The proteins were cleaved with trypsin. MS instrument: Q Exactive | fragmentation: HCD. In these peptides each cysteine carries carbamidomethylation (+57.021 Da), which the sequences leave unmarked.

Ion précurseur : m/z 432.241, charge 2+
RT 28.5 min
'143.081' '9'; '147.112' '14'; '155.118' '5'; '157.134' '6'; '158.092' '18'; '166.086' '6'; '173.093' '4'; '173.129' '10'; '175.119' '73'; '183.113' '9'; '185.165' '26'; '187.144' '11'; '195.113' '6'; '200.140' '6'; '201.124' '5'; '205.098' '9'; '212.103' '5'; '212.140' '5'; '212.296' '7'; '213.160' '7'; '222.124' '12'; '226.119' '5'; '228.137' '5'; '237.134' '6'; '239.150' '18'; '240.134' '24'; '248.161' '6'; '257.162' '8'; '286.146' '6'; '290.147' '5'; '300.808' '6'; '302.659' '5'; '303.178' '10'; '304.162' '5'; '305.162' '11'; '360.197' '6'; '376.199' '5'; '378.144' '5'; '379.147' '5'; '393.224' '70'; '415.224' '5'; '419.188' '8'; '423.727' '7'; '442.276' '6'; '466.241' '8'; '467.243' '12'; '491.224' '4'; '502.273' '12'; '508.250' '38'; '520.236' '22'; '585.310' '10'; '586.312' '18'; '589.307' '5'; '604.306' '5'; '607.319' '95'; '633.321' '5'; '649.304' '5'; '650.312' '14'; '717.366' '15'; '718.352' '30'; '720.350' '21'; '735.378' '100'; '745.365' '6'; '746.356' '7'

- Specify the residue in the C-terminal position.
  Arginine [R].

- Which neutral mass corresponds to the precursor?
  862.467 Da, the result of (m/z minus 1.00728) times 2.

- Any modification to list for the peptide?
  No modifications to list.

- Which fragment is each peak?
  175.119 = y1 +R | 393.224 = y3 +AF | 508.250 = y4 +D | 607.319 = y5 +V | 304.162 = y5 2+ | 735.378 = y6 +Q | 257.162 = b2 +KQ | 158.092 = y1-NH3 | 305.162 = y2-NH3 | 376.199 = y3-NH3 | 491.224 = y4-NH3 | 589.307 = y5-H2O | 717.366 = y6-H2O | 718.352 = y6-NH3 | 239.150 = b2-H2O | 240.134 = b2-NH3 | 423.727 = p-NH3 2+

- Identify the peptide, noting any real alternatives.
  KQVDAFR
Match confidence: 99%
Next best: -
Probable second peptide in the scan: AASLTEDR [z=2] - 143.081 = b2 | 290.147 = y2 | 419.188 = y3 | 520.236 = y4 | 633.321 = y5 | 720.350 = y6